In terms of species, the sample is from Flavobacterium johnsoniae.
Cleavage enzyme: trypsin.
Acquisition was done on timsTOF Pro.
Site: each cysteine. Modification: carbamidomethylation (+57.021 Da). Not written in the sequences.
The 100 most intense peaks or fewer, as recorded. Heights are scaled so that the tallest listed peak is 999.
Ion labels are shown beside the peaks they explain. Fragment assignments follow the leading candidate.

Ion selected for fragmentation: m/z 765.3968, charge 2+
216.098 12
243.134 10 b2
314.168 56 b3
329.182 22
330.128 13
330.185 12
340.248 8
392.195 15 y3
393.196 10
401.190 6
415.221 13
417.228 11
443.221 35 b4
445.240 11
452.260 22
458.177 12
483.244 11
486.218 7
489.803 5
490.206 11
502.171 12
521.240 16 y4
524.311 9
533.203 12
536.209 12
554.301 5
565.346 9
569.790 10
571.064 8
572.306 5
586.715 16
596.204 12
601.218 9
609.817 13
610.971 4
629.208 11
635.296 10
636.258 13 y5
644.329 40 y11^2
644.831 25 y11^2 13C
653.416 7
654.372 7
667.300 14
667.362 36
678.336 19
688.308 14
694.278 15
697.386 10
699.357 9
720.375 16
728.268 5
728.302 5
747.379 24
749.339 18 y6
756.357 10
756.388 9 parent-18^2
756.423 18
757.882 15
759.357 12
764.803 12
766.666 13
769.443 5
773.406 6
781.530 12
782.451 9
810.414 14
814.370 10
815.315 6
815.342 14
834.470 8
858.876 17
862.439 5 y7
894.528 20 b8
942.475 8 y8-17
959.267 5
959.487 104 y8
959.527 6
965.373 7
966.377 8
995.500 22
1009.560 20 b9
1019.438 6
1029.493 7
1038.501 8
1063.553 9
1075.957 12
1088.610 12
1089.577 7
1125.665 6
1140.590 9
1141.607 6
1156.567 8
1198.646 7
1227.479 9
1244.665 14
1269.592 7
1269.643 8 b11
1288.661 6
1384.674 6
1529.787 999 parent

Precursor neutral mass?
Neutral mass = 2 × (m/z − 1.00728) = 1528.779 Da.

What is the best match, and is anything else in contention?
LEAEKPIIDEMNK
Match probability: 99%
Also possible: -

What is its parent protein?
Tetratricopeptide repeat-containing protein (SAMN05444388_105333, A0A1M5PDG3), residues 344 to 356; the same sequence is also encoded elsewhere (other genes: 1).

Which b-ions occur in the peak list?
b2, b3, b4, b8, b9 and b11.

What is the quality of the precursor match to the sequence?
Theory gives m/z 765.3976; the error is then -1.1 ppm.

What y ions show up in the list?
y3, y4, y5, y6, y7, y8 and y11.